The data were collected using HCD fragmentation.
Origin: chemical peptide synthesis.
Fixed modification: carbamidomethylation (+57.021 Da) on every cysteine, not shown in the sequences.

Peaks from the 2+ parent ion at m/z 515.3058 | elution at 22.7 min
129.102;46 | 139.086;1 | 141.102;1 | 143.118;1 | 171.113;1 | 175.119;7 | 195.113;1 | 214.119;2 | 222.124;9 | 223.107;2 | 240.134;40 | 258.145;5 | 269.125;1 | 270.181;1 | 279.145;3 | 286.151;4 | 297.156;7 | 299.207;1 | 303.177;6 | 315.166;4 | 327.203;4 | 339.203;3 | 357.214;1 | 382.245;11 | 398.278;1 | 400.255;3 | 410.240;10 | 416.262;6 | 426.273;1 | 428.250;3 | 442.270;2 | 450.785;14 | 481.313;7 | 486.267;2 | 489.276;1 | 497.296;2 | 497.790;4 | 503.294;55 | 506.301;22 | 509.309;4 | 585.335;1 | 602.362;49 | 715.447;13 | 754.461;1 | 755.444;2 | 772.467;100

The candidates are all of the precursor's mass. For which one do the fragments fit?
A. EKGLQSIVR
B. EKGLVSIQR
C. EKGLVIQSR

(B)

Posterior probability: 99%
Ions assigned: {"772.47": "y7", "503.29": "y4", "602.36": "y5", "240.13": "b2-H2O", "506.30": "prec-H2O²⁺", "450.79": "y8²⁺", "715.45": "y6", "410.24": "b4-H2O", "175.12": "y1", "297.16": "b3-H2O", "303.18": "y2", "416.26": "y3", "258.15": "b2", "315.17": "b3", "286.15": "y2-NH3", "509.31": "b5-H2O", "400.26": "a4", "428.25": "b4", "486.27": "y4-NH3", "442.27": "y8-NH3²⁺", "755.44": "y7-NH3", "270.18": "internal-GLV", "299.21": "internal-KGL", "357.21": "internal-GLVS", "171.11": "internal-GL", "585.34": "y5-NH3", "398.28": "internal-KGLV", "143.12": "internal-GL-CO", "754.46": "y7-H2O"}